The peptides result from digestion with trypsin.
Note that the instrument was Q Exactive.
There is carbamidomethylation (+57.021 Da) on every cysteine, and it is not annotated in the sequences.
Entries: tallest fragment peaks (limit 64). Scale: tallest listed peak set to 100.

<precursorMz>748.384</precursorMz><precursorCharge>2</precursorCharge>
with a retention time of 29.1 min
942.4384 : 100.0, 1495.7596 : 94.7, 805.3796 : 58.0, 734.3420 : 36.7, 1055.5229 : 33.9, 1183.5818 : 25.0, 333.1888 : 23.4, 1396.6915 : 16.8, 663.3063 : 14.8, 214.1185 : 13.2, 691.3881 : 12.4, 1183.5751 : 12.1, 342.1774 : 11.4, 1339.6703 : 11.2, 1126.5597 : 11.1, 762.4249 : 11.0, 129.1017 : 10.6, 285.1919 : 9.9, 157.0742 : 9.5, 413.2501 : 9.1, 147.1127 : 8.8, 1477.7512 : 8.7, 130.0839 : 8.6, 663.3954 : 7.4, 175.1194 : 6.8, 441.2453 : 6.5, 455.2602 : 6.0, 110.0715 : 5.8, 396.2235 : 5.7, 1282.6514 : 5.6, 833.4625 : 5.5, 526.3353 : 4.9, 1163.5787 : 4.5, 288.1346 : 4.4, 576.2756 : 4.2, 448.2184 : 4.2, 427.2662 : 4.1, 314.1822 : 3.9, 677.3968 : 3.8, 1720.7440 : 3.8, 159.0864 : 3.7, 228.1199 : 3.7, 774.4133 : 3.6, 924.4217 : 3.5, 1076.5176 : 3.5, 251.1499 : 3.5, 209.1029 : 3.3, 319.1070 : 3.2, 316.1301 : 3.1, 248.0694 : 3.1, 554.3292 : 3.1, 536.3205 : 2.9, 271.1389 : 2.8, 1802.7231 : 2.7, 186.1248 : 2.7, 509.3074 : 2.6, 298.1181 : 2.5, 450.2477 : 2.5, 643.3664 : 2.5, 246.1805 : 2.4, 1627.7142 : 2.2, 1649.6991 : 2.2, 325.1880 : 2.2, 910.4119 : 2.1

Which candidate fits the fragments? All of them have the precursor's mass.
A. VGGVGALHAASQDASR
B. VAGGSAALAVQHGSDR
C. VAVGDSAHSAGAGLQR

Candidate A. Matches (b and y ions) = 21 for A, 2 for B and 3 for C.

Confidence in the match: near certain
Marked peaks:
m/z 175.1194: y1
m/z 333.1888: y3
m/z 448.2184: y4
m/z 576.2756: y5
m/z 663.3063: y6
m/z 734.3420: y7
m/z 805.3796: y8
m/z 942.4384: y9
m/z 1055.5229: y10
m/z 1126.5597: y11
m/z 1183.5818: y12
m/z 1282.6514: y13
m/z 1339.6703: y14
m/z 1396.6915: y15
m/z 214.1185: b3
m/z 441.2453: b6
m/z 554.3292: b7
m/z 691.3881: b8
m/z 762.4249: b9
m/z 833.4625: b10
m/z 1163.5787: b13
m/z 924.4217: y9-H2O
m/z 536.3205: b7-H2O
m/z 129.1017: a2
m/z 186.1248: a3
m/z 413.2501: a6
m/z 526.3353: a7
m/z 663.3954: a8
m/z 1495.7596: precursor
m/z 209.1029: int(HA)
m/z 251.1499: int(LH)
m/z 271.1389: int(GGVG)
m/z 110.0715: immonium H